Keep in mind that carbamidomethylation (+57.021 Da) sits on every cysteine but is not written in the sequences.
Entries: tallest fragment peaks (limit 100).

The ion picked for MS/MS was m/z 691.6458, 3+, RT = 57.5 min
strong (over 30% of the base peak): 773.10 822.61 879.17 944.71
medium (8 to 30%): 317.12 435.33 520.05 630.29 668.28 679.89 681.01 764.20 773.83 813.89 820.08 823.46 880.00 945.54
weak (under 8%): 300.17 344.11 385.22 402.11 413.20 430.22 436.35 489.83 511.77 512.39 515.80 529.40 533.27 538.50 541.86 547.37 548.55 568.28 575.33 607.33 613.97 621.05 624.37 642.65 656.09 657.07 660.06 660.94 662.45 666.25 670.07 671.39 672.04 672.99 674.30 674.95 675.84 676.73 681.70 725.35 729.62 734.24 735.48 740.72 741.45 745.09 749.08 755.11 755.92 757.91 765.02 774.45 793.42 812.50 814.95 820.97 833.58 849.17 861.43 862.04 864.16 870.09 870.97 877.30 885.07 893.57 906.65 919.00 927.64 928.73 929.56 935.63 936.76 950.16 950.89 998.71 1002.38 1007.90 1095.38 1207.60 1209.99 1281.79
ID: ANMLVPEANSSWQGDFIR plus a potassium ion in place of a proton (+37.956 Da), site not determined (90%)
Source protein: Dihydrolipoamide acetyltransferase component of pyruvate dehydrogenase complex (Tb10.6k15.3080, Q38AK7)
Interpreted peaks:
317.12: b3
430.22: b4
435.33: y3
436.35: y3 13C
529.40: b5
607.33: y5
764.20: y13-18^2+ or y13-17^2+
773.10: y13^2+
793.42: b7
820.08: b15^2+
822.61: y14^2+
879.17: y15^2+
944.71: y16^2+

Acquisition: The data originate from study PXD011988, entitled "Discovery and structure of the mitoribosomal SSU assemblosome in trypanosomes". The material is from Trypanosoma brucei brucei TREU927. Sample conditions: strain: TREU927; material: affinity-purified mitoribosomal small subunit assembly intermediate. The digestion used trypsin. The spectra were recorded on LTQ Orbitrap Elite. Fragment tolerance: 0.5 m/z.